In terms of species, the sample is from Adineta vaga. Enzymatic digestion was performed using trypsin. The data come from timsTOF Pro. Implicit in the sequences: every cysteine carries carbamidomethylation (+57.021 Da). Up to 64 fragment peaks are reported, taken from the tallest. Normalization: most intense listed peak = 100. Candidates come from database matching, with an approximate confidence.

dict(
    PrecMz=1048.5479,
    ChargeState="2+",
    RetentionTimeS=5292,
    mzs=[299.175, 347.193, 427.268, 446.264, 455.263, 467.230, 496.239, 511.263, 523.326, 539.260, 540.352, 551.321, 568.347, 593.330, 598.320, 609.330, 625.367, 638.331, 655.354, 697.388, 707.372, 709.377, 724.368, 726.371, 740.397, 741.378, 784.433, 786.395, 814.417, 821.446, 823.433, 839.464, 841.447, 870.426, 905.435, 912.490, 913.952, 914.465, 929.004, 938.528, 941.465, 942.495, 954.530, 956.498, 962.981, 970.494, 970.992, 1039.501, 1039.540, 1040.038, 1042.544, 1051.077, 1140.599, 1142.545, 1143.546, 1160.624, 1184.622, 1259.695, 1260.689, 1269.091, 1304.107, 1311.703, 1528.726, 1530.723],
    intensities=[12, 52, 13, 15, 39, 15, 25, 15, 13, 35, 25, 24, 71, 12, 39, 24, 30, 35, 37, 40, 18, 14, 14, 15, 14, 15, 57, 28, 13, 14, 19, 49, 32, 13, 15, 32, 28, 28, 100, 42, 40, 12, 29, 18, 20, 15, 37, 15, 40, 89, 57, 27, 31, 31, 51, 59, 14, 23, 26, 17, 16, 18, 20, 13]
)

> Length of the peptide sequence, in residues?
20 residues in total.

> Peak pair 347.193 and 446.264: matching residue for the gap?
Gap 99.071: valine (V), residue mass 99.068.

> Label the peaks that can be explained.
347.19 [y3 +AEK]; 446.26 [y4 +V]; 593.33 [y5 +F]; 707.37 [y6 +N]; 870.43 [y7 +Y]; 941.47 [y8 +A]; 1142.55 [y10 +SN]; 1528.73 [y14]; 913.95 [y17^2 +GQI]; 970.49 [y18^2 +I]; 455.26 [b5]; 568.35 [b6 +I]; 625.37 [b7 +G]; 740.40 [b8 +D]; 841.45 [b9 +T]; 954.53 [b10 +I]; 905.44 [y17-NH3^2]; 551.32 [b6-NH3]; 823.43 [b9-H2O]; 427.27 [a5]; 540.35 [a6]; 1039.54 [precursor-H2O^2]; 1040.04 [precursor-NH3^2]

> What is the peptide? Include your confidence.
{"GVIGQIGDTISNAYNFVAEK": "90%"}

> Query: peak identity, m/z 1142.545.
For m/z 1142.545, the assignment is y10: the last 10 residues (SNAYNFVAEK), charge 1+.

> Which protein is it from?
Uncharacterized protein (EDS130_LOCUS9832, A0A814W8G8, Adineta ricciae), residues 73 to 92; it is shared, with other genes numbering 1.